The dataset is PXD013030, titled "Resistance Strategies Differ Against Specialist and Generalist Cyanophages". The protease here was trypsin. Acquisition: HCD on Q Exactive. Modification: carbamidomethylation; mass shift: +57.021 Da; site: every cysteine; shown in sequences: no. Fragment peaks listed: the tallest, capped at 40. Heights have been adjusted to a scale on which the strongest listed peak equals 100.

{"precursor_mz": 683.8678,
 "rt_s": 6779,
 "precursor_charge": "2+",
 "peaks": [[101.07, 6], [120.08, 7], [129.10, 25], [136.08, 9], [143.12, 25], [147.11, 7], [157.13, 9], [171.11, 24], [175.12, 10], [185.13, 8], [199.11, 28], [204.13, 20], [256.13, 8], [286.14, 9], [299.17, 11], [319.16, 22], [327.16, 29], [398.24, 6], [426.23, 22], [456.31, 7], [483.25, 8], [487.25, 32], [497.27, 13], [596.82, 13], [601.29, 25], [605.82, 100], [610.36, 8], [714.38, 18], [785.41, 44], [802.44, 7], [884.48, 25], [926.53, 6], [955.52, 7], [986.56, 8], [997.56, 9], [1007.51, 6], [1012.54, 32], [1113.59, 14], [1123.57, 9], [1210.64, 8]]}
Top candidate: GVPTGAVAINPAN[Deamidated]GK, probability 0.99
Calculated monoisotopic mass: 1365.7252 Da
Precursor mass error: -3.1 ppm
Matched intensity: 85%
Bonds covered: 12 of 14
Measured neutral mass: 1365.721 Da
Order not shown by the fragments: G1-V2, P11-A12
Interpreted peaks: 129.10 -> a2, 143.12 -> internal AV-CO, 147.11 -> y1, 157.13 -> internal AI-CO, 171.11 -> internal AV, 185.13 -> internal AI, 199.11 -> internal PT, 204.13 -> y2, 256.13 -> internal PTG, 299.17 -> internal AIN, 319.16 -> y3, 327.16 -> internal PTGA, 398.24 -> internal VAIN, 426.23 -> internal PTGAV, 483.25 -> b6, 487.25 -> y5, 497.27 -> internal PTGAVA, 596.82 -> y13-H2O²⁺, 601.29 -> y6, 605.82 -> y13²⁺, 714.38 -> y7, 785.41 -> y8, 884.48 -> y9, 955.52 -> y10, 1012.54 -> y11, 1113.59 -> y12, 1210.64 -> y13